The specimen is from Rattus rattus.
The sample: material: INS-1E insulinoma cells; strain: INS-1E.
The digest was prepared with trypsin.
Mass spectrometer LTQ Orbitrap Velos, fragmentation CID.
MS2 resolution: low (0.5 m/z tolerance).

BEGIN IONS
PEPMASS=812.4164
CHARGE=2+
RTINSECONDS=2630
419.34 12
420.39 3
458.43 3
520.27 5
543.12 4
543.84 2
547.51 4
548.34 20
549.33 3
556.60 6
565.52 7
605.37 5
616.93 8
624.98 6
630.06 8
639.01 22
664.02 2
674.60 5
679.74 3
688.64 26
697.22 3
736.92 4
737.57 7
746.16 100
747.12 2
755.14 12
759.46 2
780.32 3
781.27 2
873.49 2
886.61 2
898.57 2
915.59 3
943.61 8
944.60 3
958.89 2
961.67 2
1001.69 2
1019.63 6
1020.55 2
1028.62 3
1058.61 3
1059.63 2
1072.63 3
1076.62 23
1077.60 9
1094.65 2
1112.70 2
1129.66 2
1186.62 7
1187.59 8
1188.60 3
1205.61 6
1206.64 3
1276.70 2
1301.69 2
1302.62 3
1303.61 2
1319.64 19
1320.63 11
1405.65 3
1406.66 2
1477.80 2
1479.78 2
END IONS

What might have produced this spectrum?
(itraq8)-NEGPGRLTFVDD (0.99)

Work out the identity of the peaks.
1019.63 -> y9 | 1076.62 -> y10 +G | 1205.61 -> y11 +E | 419.34 -> b1 +(itraq8)-N | 548.34 -> b2 +E | 605.37 -> b3 +G | 759.46 -> b5 +PG | 915.59 -> b6 +R | 1028.62 -> b7 +L | 1129.66 -> b8 +T | 639.01 -> b9++ +F | 688.64 -> b10++ +V | 746.16 -> b11++ +D | 1058.61 -> y10-H2O | 1187.59 -> y11-H2O | 898.57 -> b6-NH3 | 1112.70 -> b8-NH3 | 520.27 -> a2 | 420.39 -> b1 iso1 | 549.33 -> b2 iso1 | 1020.55 -> y9 iso1 | 1077.60 -> y10 iso1 | 1206.64 -> y11 iso1

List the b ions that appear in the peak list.
b1, b2, b3, b5, b6, b7, b8, b9, b10 and b11.

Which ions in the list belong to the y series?
y9, y10 and y11.

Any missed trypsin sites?
n = 1; after R6.

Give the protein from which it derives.
DnaJ homolog subfamily C member 25 (Dnajc25, Q5BJW9, Rattus norvegicus), residues 346 to 357.